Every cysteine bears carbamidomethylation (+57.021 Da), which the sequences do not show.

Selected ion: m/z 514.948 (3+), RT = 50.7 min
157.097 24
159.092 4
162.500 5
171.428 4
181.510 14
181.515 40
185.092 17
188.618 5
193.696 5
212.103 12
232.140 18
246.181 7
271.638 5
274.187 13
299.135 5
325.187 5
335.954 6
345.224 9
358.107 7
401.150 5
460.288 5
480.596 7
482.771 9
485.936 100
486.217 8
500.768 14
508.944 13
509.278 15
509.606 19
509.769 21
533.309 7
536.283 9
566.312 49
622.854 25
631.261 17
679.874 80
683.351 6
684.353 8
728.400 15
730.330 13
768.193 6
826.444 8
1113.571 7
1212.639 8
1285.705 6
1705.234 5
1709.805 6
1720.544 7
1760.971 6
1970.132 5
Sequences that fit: {"SPNLLVDRDWTVK": "near certain"}
Molecular formula: C69H111N19O21 | Calculated mass: 1541.8202 Da | Bond coverage: 7 of 12 | Species: Chlamydomonas reinhardtii
Marked peaks:
157.097 → a2
159.092 → imm(W)
185.092 → b2
212.103 → internal PN
246.181 → y2
299.135 → b3
325.187 → internal PNL
485.936 → y12^3
500.768 → y8-H2O^2
508.944 → precursor-H2O^3
509.278 → precursor-H2O^3+i
509.769 → y8^2
533.309 → y4
566.312 → y9^2
622.854 → y10^2
679.874 → y11^2
728.400 → y12^2
Likely interfering peptide: NRDMGGVQFFDVR (3+, m/z 514.25): y2 274.187, y4 536.283, b6 631.261, y5 683.351, b7 730.330

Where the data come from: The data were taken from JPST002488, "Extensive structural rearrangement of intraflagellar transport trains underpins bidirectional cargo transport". Taxonomy: Chlamydomonas reinhardtii. Experimental condition: strain: CC-4422 (dhc1b-3, mt+); genotype: dhc1b-3 temperature-sensitive dynein-2 heavy chain mutant; material: cilia; treatment: 34 °C for 10 hours, in situ DSSO cross-linking; medium: Tris-acetate-phosphate (TAP); extract: DSSO cross-linked peptides, size exclusion chromatography fraction; fraction: SEC B12. Enzyme used for proteolysis: trypsin. Instrument: Orbitrap Eclipse.